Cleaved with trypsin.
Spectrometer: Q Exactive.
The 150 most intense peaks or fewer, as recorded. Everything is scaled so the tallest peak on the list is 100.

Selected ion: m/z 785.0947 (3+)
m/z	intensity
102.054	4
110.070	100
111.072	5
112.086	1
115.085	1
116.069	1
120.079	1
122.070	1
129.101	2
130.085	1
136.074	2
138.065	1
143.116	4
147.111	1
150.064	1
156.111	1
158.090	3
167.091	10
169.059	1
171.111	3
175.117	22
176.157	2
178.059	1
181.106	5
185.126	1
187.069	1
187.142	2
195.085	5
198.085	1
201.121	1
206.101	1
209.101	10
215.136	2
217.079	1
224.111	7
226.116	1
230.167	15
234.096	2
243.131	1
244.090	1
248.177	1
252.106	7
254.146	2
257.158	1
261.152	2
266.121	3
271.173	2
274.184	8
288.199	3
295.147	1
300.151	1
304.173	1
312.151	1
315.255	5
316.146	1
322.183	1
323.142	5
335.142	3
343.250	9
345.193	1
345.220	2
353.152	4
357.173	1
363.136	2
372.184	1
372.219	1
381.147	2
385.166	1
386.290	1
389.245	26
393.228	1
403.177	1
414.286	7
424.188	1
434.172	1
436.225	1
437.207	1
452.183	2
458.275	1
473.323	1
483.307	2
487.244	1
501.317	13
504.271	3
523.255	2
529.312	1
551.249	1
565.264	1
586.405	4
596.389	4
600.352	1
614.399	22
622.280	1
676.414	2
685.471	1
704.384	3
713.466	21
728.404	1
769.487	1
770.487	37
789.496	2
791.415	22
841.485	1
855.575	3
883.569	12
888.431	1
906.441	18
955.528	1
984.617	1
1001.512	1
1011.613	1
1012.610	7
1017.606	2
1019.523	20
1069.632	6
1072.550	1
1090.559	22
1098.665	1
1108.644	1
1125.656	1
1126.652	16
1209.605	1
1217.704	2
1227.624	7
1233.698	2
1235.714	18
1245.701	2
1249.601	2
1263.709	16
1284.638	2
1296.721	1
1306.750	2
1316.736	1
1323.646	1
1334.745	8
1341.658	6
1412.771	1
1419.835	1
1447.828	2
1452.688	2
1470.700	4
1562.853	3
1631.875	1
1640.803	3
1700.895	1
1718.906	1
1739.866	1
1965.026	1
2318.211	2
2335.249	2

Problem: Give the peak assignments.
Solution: y1 +R 175.117, y2 +L 288.199, y3 +T 389.245, y4 +D 504.271, y6 +SL 704.384, y7 +S 791.415, y8 +D 906.441, y9 +I 1019.523, y10 +A 1090.559, y11 +H 1227.624, y12 +G 1284.638, y13 +G 1341.658, y14 +E 1470.700, y16 +GI 1640.803, y17 +V 1739.866, b1 +[TMT6plex]-I 343.250, b2 +A 414.286, b3 +S 501.317, b4 +L 614.399, b5 +V 713.466, b6 +G 770.487, b7 +I 883.569, b8 +E 1012.610, b9 +G 1069.632, b10 +G 1126.652, b11 +H 1263.709, b12 +A 1334.745, b13 +I 1447.828, b14 +D 1562.853, b18 1965.026, y1-NH3 158.090, y2-NH3 271.173, y3-NH3 372.219, y4-NH3 487.244, y8-H2O 888.431, y9-H2O 1001.512, y10-H2O 1072.550, y11-H2O 1209.605, y13-H2O 1323.646, y14-H2O 1452.688, b3-H2O 483.307, b4-H2O 596.389, b10-H2O 1108.644, b11-H2O 1245.701, b12-H2O 1316.736, b15-H2O 1631.875, b16-H2O 1718.906, a1 315.255, a2 386.290, a3 473.323, a4 586.405, a5 685.471, a7 855.575, a8 984.617, a10 1098.665, a11 1235.714, a12 1306.750, a13 1419.835, GI-CO internal 143.116, GH-CO internal 167.091, EG-H2O internal 169.059, GI internal 171.111, HA-CO internal 181.106, AI internal 185.126, EG internal 187.069, TL-CO internal 187.142, GH internal 195.085, SL internal 201.121, HA internal 209.101, TL internal 215.136, DT internal 217.079, IE internal 243.131, EGG internal 244.090, GGH internal 252.106, GHA internal 266.121, GIE internal 300.151, IDS internal 316.146, HAI internal 322.183, GGHA internal 323.142, GIEG internal 357.173, EGGH internal 381.147, IDSS internal 403.177, HAID internal 437.207, E immonium 102.054, H immonium 110.070, R-NH3 immonium 112.086, intact tag 230.167, H immonium 13C 111.072

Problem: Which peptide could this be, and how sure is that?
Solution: [TMT6plex]-IASLVGIEGGHAIDSSLDTLR 99%

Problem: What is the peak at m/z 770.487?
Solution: You are looking at b6 at m/z 770.487, which corresponds to the first 6 residues (IASLVG), charge 1+.

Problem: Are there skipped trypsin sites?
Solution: Missed sites: 0.

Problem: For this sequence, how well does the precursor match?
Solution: Error -9.7 ppm vs. calculated m/z 785.1023.

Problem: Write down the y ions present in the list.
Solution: y1, y2, y3, y4, y6, y7, y8, y9, y10, y11, y12, y13, y14, y16 and y17.